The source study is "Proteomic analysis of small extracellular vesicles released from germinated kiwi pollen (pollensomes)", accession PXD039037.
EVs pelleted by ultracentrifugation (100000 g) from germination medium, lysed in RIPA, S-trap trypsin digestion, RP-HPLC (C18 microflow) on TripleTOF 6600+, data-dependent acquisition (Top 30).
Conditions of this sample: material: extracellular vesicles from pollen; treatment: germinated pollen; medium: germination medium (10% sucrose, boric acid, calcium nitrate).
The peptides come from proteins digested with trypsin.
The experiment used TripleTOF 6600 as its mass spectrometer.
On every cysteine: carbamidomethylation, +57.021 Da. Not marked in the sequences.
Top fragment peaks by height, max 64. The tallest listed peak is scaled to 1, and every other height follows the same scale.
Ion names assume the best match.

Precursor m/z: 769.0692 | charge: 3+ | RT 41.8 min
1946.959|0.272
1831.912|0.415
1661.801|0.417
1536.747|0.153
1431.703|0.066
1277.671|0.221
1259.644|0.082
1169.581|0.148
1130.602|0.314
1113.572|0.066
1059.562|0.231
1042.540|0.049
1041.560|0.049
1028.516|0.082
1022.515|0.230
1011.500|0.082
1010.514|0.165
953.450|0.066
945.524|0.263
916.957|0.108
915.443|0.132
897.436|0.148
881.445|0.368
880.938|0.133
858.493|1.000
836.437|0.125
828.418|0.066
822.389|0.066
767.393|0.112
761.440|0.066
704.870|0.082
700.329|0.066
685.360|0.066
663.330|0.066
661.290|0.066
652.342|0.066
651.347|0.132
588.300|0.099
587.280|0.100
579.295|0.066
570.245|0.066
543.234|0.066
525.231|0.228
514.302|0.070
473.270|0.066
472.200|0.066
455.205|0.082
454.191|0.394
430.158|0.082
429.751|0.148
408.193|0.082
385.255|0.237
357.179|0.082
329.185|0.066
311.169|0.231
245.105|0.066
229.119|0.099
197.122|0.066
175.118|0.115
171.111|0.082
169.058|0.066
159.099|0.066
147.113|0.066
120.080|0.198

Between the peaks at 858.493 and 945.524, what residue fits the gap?
A difference of 87.031 is observed; it matches serine (S), residue mass 87.032.

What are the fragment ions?
858.493 = y8 | 1831.912 = b17 | 1130.602 = y11 | 1946.959 = b18 | 945.524 = y9 | 1059.562 = y10 | 1277.671 = y12 | 120.080 = F immonium | 1010.514 = b9-H2O | 429.751 = y8²⁺ | 897.436 = b8-H2O | 915.443 = b8 | 229.119 = internal LD | 1011.500 = b9-NH3 | 1028.516 = b9 | 1259.644 = y12-H2O | 828.418 = b7 | 147.113 = y1 | 329.185 = internal LQS | 473.270 = y9²⁺ | 570.245 = b5-NH3 | 761.440 = y7 | 1113.572 = y11-NH3 | 1041.560 = y10-H2O | 1042.540 = y10-NH3

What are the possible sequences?
ITEENLQSIFANSPSSLDVLK
Estimated probability: 0.99
Also possible: n/a
Probably co-isolated: EGGLDAVETYVFWNAHEPLR, 3+, precursor 768.38. Ions: 175.118 = y1 | 357.179 = b4 | 385.255 = y3 | 514.302 = y4 | 836.437 = y7 | 1022.515 = y8 | 1169.581 = y9 | 1661.801 = y13